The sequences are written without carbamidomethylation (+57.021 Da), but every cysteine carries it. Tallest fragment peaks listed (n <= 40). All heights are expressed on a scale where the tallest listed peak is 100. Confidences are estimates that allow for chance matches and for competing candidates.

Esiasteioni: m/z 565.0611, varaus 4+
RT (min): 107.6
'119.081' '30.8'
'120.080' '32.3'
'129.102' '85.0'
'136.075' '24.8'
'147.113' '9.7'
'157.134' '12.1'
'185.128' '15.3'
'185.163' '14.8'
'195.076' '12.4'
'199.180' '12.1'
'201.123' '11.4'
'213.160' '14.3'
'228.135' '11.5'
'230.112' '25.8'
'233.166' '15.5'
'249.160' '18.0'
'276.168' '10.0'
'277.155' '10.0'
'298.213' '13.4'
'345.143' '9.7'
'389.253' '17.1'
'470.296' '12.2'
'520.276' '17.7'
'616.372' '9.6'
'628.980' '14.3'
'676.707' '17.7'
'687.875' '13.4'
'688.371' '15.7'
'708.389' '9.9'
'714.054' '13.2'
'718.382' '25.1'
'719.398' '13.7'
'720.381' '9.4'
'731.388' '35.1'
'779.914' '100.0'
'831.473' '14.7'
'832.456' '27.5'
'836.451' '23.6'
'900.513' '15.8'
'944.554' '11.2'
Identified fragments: y2 +TR 276.17, y3 +I 389.25, y5 +NI 616.37, y7 +SE 832.46, y12^2+ 687.88, y13^2+ +S 731.39, y14^2+ +P 779.91, y14^3+ 520.28, y15^2+ +L 836.45, y16^2+ +K 900.51, y18^3+ +DI 676.71, y19^3+ +Q 719.40, b2 +TQ 230.11, b3 +D 345.14, int NI 228.14, int DIKL 470.30, immonium F 120.08, y12^2+ isotope 688.37
Best match: TQDIKLPSFD[-18.0106]GLKSENIITR (80%)

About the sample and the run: The protease used was trypsin. Fragmentation was carried out by HCD, with Orbitrap Exploris 480 as the instrument.